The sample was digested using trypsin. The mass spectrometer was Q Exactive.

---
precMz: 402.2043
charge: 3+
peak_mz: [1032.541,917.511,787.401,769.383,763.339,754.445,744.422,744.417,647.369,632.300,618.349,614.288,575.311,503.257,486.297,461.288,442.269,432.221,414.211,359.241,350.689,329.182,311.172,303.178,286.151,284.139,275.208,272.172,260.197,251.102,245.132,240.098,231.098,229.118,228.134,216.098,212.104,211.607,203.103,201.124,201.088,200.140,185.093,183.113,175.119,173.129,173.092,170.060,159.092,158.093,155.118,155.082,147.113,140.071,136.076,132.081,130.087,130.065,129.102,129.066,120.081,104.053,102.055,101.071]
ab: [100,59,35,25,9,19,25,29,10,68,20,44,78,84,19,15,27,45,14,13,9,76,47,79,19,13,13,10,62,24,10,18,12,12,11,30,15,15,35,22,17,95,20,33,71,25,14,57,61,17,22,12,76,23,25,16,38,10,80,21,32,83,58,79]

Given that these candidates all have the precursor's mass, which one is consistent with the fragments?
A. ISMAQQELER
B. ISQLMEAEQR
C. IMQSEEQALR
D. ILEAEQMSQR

(B)
Looking at matched b and y ions, we get 2 for A, 9 for B, 3 for C and 2 for D.

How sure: 0.99
Ions assigned:
y4 503.257
M immonium 104.053
y2 303.178
Q immonium 101.071
b3 329.182
y1 175.119
y5 632.300
E immonium 102.055
b3-18 311.172
y3 432.221
y5-18 614.288
b2-18 183.113
b4 442.269
a2 173.129
b2 201.124
y2-17 286.151
y1-17 158.093
y3-18 414.211
y6 763.339